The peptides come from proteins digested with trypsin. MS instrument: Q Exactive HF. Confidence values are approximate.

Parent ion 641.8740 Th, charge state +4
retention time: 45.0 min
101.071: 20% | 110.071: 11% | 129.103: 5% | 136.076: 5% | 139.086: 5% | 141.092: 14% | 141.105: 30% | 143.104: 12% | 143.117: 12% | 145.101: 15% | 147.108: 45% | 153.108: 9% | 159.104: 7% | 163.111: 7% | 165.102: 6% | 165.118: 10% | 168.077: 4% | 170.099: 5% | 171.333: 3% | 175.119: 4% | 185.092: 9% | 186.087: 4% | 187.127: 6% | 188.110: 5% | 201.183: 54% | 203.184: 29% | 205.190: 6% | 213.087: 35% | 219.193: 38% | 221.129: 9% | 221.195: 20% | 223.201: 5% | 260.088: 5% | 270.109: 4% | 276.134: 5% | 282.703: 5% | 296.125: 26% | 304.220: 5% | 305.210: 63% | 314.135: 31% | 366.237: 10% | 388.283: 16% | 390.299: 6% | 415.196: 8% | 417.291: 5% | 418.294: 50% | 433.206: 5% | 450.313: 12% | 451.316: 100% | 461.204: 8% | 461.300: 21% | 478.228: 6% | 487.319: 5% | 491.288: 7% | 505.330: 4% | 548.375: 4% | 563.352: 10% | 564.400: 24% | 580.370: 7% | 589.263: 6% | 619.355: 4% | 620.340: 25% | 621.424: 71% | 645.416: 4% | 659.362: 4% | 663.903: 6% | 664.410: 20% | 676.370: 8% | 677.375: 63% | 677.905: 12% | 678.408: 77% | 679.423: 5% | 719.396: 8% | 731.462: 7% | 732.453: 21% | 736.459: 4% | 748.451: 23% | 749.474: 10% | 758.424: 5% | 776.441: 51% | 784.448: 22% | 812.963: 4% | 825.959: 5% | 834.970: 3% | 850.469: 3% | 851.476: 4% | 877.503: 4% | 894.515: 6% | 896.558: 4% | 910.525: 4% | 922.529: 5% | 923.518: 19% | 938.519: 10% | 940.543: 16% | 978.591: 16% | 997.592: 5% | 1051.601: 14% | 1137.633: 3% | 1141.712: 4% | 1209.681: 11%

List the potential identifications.
* [+304.2054]-LSDGVFK[+304.2054]PDTFQGLK[+304.2054] 99%

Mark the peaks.
Imm-Q at 101.07, internal-SDG at 260.09, y2++ at 282.70, internal-PDT-H2O at 296.13, whole tag at 305.21, internal-PDT at 314.14, a1 at 390.30, b1 at 418.29, y1 at 451.32, internal-PDTF at 461.20, b2-H2O at 487.32, b2 at 505.33, y2 at 564.40, internal-PDTFQ at 589.26, y3 at 621.42, b4-H2O at 659.36, b4 at 677.38, b7++ at 678.41, y4-NH3 at 732.45, internal-GVFK[+304.2054] at 736.46, a5 at 748.45, y4 at 749.47, b5-H2O at 758.42, b5 at 776.44, b9++ at 784.45, b10-H2O++ at 825.96, b10++ at 834.97, b6 at 923.52, y6 at 997.59, y8 at 1209.68

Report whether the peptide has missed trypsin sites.
None.

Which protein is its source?
Proline and arginine rich end leucine rich repeat protein (PRELP, A0A8C2R371), residues 248 to 262.

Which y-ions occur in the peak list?
y1, y2, y3, y4, y6 and y8.